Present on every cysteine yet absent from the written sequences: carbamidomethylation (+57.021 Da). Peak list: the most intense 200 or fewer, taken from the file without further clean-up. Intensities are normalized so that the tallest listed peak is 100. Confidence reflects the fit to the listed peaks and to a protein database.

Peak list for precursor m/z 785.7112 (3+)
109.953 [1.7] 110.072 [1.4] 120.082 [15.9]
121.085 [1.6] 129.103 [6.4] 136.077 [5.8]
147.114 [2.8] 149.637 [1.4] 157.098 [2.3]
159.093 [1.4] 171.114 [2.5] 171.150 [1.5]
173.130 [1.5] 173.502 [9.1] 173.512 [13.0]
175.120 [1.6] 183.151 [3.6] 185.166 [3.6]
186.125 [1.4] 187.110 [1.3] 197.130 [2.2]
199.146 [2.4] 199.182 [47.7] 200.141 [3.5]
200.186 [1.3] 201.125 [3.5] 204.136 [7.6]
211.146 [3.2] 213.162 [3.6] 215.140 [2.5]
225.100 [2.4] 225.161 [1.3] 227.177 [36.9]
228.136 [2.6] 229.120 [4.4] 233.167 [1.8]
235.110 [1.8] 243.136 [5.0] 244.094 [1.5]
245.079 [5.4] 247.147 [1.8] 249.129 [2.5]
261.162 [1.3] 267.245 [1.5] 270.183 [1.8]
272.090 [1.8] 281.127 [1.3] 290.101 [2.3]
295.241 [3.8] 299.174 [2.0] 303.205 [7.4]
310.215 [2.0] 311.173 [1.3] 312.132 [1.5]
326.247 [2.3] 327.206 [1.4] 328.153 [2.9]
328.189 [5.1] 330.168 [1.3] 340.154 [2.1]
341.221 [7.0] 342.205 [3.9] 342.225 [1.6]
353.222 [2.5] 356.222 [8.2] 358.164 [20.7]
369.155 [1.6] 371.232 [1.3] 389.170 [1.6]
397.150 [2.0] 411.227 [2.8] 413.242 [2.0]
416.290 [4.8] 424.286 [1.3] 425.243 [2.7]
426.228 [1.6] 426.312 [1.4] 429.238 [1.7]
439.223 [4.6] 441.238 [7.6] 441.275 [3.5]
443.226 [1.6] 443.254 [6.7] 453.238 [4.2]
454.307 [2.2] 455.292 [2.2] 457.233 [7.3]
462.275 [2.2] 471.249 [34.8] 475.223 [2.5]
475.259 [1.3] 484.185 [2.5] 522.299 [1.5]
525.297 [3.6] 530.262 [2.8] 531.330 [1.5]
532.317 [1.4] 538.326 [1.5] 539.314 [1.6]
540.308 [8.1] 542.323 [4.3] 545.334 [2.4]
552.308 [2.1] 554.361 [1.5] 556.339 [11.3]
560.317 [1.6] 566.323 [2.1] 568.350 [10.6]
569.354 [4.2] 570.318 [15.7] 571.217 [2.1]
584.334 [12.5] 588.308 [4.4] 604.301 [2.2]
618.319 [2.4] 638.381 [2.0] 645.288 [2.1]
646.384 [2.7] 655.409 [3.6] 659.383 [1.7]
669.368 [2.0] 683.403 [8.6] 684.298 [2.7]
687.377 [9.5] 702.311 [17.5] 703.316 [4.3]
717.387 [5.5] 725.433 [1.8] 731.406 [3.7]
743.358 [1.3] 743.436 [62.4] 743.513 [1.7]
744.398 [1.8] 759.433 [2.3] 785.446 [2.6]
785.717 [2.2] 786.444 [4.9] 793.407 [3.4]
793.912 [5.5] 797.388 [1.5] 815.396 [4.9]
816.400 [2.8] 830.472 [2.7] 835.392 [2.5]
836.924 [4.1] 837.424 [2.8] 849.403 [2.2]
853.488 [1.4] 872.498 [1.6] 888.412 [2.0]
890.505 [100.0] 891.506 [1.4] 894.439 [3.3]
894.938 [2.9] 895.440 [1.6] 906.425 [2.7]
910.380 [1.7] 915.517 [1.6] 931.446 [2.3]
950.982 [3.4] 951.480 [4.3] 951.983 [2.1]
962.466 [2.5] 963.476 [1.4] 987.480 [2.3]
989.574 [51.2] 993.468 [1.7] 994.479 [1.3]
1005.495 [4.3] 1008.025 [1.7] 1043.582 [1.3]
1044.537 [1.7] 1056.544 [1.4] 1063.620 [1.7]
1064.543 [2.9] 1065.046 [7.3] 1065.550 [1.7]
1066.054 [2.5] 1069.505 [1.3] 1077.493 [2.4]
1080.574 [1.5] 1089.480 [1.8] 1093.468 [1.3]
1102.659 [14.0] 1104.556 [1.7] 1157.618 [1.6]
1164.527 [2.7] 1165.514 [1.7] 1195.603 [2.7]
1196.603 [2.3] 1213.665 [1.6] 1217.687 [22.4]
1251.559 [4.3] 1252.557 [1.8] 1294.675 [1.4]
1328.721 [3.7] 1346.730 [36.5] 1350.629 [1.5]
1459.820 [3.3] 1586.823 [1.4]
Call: GVLGYTEDAVVSSDFLGDSHSSI 90%
Elemental formula: C102H155N25O39; Theoretical neutral mass: 2354.0914 Da; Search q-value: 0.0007; Protein's organism: Saccharomyces cerevisiae; Neutral mass: 2354.112 Da; Cleavage: one end was not made by the enzyme; Order taken from the database: G1-V2, Y5-D8, H20-I23
Fragment ions:
110.072	H immonium
120.082	F immonium
121.085	F immonium 13C
129.103	a2
136.077	Y immonium
157.098	b2
201.125	y2-H2O
270.183	b3
327.206	b4
443.226	y4
530.262	y5
645.288	y6
684.298	y7-H2O
702.311	y7
703.316	y7 13C
797.388	y8-H2O
815.396	y8
816.400	y8 13C
835.392	b8
888.412	b9-H2O
906.425	b9
962.466	y9
963.476	y9 13C
987.480	b10-H2O
1005.495	b10
1077.493	y10
1164.527	y11
1251.559	y12
1252.557	y12 13C
1350.629	y13

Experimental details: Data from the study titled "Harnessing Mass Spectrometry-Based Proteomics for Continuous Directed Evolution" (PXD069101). Biological source: Saccharomyces cerevisiae. Sample details: method: nano C18 LC, Orbitrap Fusion DDA, label-free. The enzyme used for digestion was trypsin. Fragmented using HCD.